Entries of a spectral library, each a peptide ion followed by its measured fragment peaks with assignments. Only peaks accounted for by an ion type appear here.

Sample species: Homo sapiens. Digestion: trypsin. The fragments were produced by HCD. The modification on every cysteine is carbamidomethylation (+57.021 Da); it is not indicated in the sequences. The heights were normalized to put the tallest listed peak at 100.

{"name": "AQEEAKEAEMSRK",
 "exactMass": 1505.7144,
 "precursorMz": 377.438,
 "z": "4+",
 "mz": [129.102, 521.286, 390.246, 102.055, 261.147, 650.330, 183.076, 525.273, 104.053, 721.365, 200.103, 580.787, 589.793, 416.703, 850.409, 489.755, 769.331, 350.518, 200.139, 425.707, 173.092, 316.662, 201.087, 329.182, 361.187, 312.118, 640.296, 325.668, 632.319, 147.113, 832.394, 516.265],
 "rel": [100, 84, 75, 69, 38, 35, 31, 31, 30, 28, 26, 24, 22, 21, 20, 18, 17, 14, 14, 13, 12, 11, 11, 11, 10, 10, 9, 6, 6, 6, 6, 5],
 "assignment": ["y_1-H2O", "y_4", "y_3", "E immonium", "y_4^2", "y_5", "b_2-NH3", "y_9^2", "M immonium", "y_6", "b_2", "y_10-H2O^2", "y_10^2", "y_7-H2O^2", "y_7", "y_8^2", "b_7-NH3", "y_9^3", "int AK", "y_7^2", "int EA-CO", "y_5-H2O^2", "int EA", "int EAK", "y_6^2", "b_3-NH3", "b_6-NH3", "y_5^2", "y_5-H2O", "y_1", "y_7-H2O", "y_9-H2O^2"]}
Confidence: 99%

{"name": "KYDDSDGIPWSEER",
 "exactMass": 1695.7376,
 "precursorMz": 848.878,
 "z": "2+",
 "mz": [803.365, 894.382, 973.469, 1405.575, 1175.532, 304.161, 724.281, 840.361, 866.386, 175.119, 522.220, 407.190, 1290.559, 1568.639, 136.076, 520.234, 839.868, 292.164, 159.091, 1089.503, 478.229, 1088.509, 383.195, 217.081, 781.304, 433.205],
 "rel": [100, 30, 26, 24, 18, 16, 13, 12, 12, 11, 11, 11, 10, 10, 10, 8, 7, 6, 3, 3, 3, 2, 2, 2, 2, 2],
 "assignment": ["y_6", "b_8", "y_8", "y_12", "y_10", "y_2", "b_6", "prec-NH3^2", "a_8", "y_1", "b_4", "b_3", "y_11", "y_13", "Y immonium", "y_4", "prec-H2O^2", "b_2", "W immonium", "y_9 isotope", "y_8-H2O^2", "y_9", "int DGIP", "int SE", "b_7", "y_3"]}
Confidence: 99%

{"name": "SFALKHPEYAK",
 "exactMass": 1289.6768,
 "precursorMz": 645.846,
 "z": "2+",
 "mz": [207.113, 306.145, 607.309, 129.102, 235.107, 744.367, 872.460, 666.372, 218.150, 147.113, 1056.588, 120.081, 726.359, 136.076, 381.213, 528.795, 985.541, 130.086, 185.127, 572.793, 910.484, 1144.580, 110.071, 390.165, 419.227, 242.186, 636.835, 510.255, 493.278, 461.202, 684.382, 455.743, 227.103],
 "rel": [100, 98, 87, 69, 68, 60, 40, 38, 31, 30, 28, 24, 24, 24, 23, 23, 21, 21, 16, 16, 15, 14, 13, 12, 12, 12, 11, 11, 9, 5, 4, 4, 4],
 "assignment": ["a_2", "b_3", "y_5", "y_1-H2O", "b_2", "y_6", "y_7", "b_6-H2O", "y_2", "y_1", "y_9", "F immonium", "y_6-H2O", "Y immonium", "y_3", "y_9^2", "y_8", "y_1-NH3", "int AL", "b_10^2", "b_8", "b_10", "H immonium", "int PEY", "b_4", "int LK", "prec-H2O^2", "y_4", "y_8^2", "int PEYA", "b_6", "b_8^2", "int PE"]}
Confidence: 99%